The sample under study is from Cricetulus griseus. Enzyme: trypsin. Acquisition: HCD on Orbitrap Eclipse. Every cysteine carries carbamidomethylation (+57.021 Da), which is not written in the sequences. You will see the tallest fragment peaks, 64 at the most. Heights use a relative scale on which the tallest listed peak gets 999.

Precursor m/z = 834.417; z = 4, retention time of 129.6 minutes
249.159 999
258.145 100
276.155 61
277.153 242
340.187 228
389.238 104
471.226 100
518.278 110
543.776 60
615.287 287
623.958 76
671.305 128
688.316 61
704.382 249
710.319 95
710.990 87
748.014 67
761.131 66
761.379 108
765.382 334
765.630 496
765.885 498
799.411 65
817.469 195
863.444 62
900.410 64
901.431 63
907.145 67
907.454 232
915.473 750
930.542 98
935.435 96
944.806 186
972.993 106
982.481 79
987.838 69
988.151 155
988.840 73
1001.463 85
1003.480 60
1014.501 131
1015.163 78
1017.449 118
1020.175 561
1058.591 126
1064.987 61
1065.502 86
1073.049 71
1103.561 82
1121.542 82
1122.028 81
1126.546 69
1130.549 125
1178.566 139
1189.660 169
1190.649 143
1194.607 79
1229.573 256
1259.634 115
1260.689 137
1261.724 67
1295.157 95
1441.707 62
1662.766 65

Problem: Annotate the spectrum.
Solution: 276.155 [y(2) +EK] | 389.238 [y(3) +I] | 518.278 [y(4) +E] | 704.382 [y(6) +SV] | 817.469 [y(7) +L] | 930.542 [y(8) +L] | 1058.591 [y(9) +Q] | 1189.660 [y(10) +M] | 1260.689 [y(11) +A] | 915.473 [y(16)++] | 972.993 [y(17)++ +D] | 1073.049 [y(19)++ +SL] | 1130.549 [y(20)++ +D] | 1194.607 [y(21)++ +K] | 863.444 [y(23)+++ +AE] | 944.806 [y(25)+++ +LM] | 987.838 [y(26)+++ +E] | 1020.175 [y(27)+++ +P] | 765.382 [y(27)++++] | 277.153 [b(2) +YL] | 258.145 [y(2)-H2O] | 1121.542 [y(20)-H2O++] | 1122.028 [y(20)-NH3++] | 1064.987 [b(19)-NH3++] | 249.159 [a(2)] | 340.187 [internal LPE] | 471.226 [internal PELM] | 671.305 [internal PELMAE] | 765.630 [y(27)++++ isotope] | 765.885 [y(27)++++ 2nd isotope]

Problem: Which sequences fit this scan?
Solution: YLPELMAEKDSLDPSFTHAMQLLSVEIEK (prob. 99%)